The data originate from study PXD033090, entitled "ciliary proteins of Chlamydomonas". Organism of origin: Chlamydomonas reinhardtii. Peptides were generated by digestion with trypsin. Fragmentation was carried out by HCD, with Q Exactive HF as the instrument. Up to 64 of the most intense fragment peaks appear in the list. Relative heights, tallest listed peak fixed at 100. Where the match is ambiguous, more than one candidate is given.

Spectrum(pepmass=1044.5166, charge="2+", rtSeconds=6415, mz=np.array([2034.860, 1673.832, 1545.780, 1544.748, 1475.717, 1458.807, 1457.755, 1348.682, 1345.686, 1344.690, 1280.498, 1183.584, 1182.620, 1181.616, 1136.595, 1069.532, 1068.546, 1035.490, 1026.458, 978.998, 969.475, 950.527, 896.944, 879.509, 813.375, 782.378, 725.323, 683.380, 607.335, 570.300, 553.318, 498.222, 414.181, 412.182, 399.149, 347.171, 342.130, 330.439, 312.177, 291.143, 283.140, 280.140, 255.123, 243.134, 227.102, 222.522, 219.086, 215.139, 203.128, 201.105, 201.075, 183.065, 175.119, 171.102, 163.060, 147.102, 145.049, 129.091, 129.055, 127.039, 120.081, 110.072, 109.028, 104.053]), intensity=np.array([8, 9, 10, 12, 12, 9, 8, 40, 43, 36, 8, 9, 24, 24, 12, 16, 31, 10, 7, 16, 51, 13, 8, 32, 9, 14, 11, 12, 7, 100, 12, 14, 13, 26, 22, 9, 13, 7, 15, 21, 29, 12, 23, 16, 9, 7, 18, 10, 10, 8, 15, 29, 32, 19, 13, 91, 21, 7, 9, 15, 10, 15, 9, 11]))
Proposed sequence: EIVGPEDPDGEAPVLPGGPSR
Confidence in the match: probable
Also possible: n/a
Elemental formula: C90H142N24O33; Precursor error: +0.7 ppm; Share of listed intensity explained: 26%; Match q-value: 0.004; Organism: Chlamydomonas reinhardtii; Measured neutral mass: 2087.019 Da; Stretches of unproven order: E1-I2, V3-D7, P8-D9, G10-E11, P13-V14, P16-S20
Interpreted peaks: {"175.119": "y1", "215.139": "a2", "243.134": "b2", "342.130": "PED internal", "399.149": "GPED internal", "570.300": "y6", "683.380": "y7", "879.509": "y9", "950.527": "y10", "1035.490": "precursor-H2O²⁺", "1136.595": "y12", "1348.682": "y14"}
Further peaks fit a co-eluting peptide: MPGQESIYLVGTEEGAIHR, 2+, precursor 1044.02. Ions: y2 312.177, b4 414.181, y5 553.318, y9 969.475, y10 1068.546, y12 1344.690